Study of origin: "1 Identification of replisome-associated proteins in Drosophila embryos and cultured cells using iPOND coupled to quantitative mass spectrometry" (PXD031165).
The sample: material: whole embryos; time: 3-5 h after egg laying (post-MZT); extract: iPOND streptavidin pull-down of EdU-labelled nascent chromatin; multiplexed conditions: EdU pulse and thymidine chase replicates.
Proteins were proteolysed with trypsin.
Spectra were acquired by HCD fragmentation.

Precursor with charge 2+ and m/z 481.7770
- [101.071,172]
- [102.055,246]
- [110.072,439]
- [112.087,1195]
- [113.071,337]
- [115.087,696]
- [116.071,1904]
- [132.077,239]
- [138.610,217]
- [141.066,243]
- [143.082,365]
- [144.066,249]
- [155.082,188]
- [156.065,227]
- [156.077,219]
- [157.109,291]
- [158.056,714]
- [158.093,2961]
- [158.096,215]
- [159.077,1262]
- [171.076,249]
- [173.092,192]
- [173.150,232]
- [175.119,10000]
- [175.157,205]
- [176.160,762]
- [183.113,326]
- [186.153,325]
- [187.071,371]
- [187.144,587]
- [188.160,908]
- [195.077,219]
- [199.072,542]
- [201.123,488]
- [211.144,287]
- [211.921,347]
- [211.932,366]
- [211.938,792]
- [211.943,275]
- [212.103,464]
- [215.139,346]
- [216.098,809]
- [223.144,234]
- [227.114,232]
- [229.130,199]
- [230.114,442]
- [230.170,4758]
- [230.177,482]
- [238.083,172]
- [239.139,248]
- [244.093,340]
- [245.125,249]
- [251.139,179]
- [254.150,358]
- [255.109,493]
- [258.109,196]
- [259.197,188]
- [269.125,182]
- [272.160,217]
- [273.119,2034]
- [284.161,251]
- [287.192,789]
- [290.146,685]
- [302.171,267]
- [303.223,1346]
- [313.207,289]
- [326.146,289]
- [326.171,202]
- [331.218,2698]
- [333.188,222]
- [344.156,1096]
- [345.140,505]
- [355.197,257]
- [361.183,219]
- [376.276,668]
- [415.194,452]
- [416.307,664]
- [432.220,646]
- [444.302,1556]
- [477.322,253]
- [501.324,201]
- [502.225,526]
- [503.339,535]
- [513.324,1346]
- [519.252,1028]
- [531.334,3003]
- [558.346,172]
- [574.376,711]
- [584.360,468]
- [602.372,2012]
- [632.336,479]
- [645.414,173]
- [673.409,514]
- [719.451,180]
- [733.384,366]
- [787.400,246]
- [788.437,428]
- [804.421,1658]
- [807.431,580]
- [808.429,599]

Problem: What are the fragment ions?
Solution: 112.087 immonium R-NH3, 115.087 int AA-CO, 141.066 int SA-H2O, 143.082 int AA, 157.109 y1-H2O, 158.093 y1-NH3, 159.077 int SA, 175.119 y1, 183.113 int IS-H2O, 187.071 int AD, 201.123 int IS, 212.103 int SAA-H2O, 230.114 int SAA, 230.170 tag ion, 254.150 int ISA-H2O, 258.109 int AAD, 272.160 int ISA, 273.119 y2-NH3, 290.146 y2, 303.223 a1, 331.218 b1, 344.156 y3-NH3, 345.140 int SAAD, 361.183 y3, 415.194 y4-NH3, 416.307 a2, 432.220 y4, 444.302 b2, 502.225 y5-NH3, 503.339 a3, 513.324 b3-H2O, 519.252 y5, 531.334 b3, 574.376 a4, 584.360 b4-H2O, 602.372 b4, 632.336 y6, 645.414 a5, 673.409 b5, 788.437 b6

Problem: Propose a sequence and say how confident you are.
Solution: [+229.1629]-TISAADR
Conf.: very strong, 99%
Could also be: none found

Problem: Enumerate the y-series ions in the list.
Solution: y1, y2, y3, y4, y5 and y6.

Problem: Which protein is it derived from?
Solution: FI03643p (polybromo-RA, B7FNJ0), residues 1512 to 1518 (other genes whose proteins hold it: 1).

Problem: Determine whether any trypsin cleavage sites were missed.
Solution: The peptide contains none.